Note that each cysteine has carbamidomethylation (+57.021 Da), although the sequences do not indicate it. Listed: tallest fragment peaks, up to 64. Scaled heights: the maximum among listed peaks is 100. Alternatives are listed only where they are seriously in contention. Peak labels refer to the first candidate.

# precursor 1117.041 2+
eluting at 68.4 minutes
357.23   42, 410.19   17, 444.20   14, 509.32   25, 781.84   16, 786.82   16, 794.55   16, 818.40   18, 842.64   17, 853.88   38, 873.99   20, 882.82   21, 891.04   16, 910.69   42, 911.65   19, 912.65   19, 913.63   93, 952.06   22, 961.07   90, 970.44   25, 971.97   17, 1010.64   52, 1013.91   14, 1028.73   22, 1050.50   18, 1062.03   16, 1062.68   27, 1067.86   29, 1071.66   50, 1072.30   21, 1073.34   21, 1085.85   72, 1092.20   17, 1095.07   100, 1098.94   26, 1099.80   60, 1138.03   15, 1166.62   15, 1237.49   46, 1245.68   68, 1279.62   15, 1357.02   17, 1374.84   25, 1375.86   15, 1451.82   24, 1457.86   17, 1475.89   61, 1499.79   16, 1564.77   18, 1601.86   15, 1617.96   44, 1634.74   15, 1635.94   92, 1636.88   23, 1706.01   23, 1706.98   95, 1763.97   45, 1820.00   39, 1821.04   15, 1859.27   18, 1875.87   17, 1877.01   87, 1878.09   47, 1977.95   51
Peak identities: y3 (357.23); b5-H2O (509.32); y13++ (818.40); b8-NH3 (842.64); y14++ (853.88); b15++ (882.82); y15++ (910.69); y7 (913.63); y16++ (961.07); y17++ (1010.64); y8 (1028.73); y18++ (1067.86); y9 (1085.85); y10 (1245.68); y11 (1374.84); y11 13C (1375.86); y12-H2O (1457.86); y12 (1475.89); y13 (1635.94); y13 13C (1636.88); y14 (1706.98); b15 (1763.97); y15 (1820.00); y15 13C (1821.04); b16 (1877.01); b16 13C (1878.09); b17 (1977.95)
Interpretation: VNVTLACTECGDR[Label:13C(6)15N(4)]NYITTK[Label:13C(6)15N(2)]
Estimated probability: 0.99
Mods: a heavy SILAC label on R13 and a heavy SILAC label on K19
Formula: C79[13C]12H151N21[15N]6O33S2
Cleavages seen: 15 of 18
Order taken from the database: R13-Y15, T18-K19

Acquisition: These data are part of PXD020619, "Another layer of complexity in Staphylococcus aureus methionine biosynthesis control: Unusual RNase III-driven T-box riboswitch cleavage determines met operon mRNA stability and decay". The sample material stems from Staphylococcus aureus subsp. aureus str. Newman. For digestion, trypsin was used. Precursor fragmentation: CID. Fragment masses are of low resolution, good to about 0.5 m/z.